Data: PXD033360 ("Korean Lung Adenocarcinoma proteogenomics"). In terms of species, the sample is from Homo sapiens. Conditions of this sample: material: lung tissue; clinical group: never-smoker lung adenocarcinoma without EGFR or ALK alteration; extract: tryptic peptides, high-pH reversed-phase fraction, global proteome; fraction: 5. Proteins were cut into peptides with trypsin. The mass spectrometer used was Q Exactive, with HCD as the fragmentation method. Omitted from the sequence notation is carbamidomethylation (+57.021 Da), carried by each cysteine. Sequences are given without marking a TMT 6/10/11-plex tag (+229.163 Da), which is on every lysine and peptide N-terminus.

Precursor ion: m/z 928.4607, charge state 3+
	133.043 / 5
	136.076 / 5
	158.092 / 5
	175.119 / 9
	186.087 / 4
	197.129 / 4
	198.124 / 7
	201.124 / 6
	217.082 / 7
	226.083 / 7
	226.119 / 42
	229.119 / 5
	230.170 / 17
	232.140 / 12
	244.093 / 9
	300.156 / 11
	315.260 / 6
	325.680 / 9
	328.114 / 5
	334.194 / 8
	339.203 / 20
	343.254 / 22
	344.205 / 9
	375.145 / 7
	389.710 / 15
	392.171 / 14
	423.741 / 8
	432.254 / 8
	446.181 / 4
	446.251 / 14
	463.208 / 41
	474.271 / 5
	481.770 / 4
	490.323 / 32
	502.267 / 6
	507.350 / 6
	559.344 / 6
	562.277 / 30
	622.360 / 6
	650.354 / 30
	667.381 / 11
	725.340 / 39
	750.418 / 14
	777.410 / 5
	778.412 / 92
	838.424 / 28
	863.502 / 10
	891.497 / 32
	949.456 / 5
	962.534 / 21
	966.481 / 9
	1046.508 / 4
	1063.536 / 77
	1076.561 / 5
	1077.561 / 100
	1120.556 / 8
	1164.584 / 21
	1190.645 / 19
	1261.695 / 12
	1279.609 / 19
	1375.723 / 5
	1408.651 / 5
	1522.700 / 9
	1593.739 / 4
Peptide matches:
  LFCQIADLANEDTPQLYVACGR - 99%
Formula: C118[13C]4H192N31[15N]O38S2; Precursor error: -0.7 ppm; Intensity explained: 86%; Bonds covered: 21 of 21; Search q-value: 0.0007; Protein match: Splicing factor 3B subunit 3 (SF3B3, Q15393); Cleavage: one end was not made by the enzyme; Order not shown by the fragments: none
Fragment ions: 133.043 is imm(C(cam)) | 136.076 is imm(Y) | 158.092 is y1-NH3 | 175.119 is y1 | 186.087 is int. AN | 198.124 is int. PQ-CO | 201.124 is int. DL-CO | 217.082 is int. DT | 226.083 is int. NE-H2O | 226.119 is int. PQ | 229.119 is int. DL | 230.170 is cleaved tag | 232.140 is y2 | 244.093 is int. NE | 300.156 is int. IAD | 315.260 is a1 | 339.203 is int. PQL | 343.254 is b1 | 375.145 is y3-NH3 | 392.171 is y3 | 446.181 is y4-NH3 | 463.208 is y4 | 490.323 is b2 | 502.267 is int. PQLY | 562.277 is y5 | 622.360 is a3 | 650.354 is b3 | 725.340 is y6 | 750.418 is a4 | 778.412 is b4 | 838.424 is y7 | 863.502 is a5 | 891.497 is b5 | 949.456 is y8-NH3 | 962.534 is b6 | 966.481 is y8 | 1046.508 is y9-NH3 | 1063.536 is y9 | 1077.561 is b7 | 1164.584 is y10 | 1190.645 is b8 | 1279.609 is y11 | 1375.723 is b10 | 1408.651 is y12 | 1522.700 is y13 | 1593.739 is y14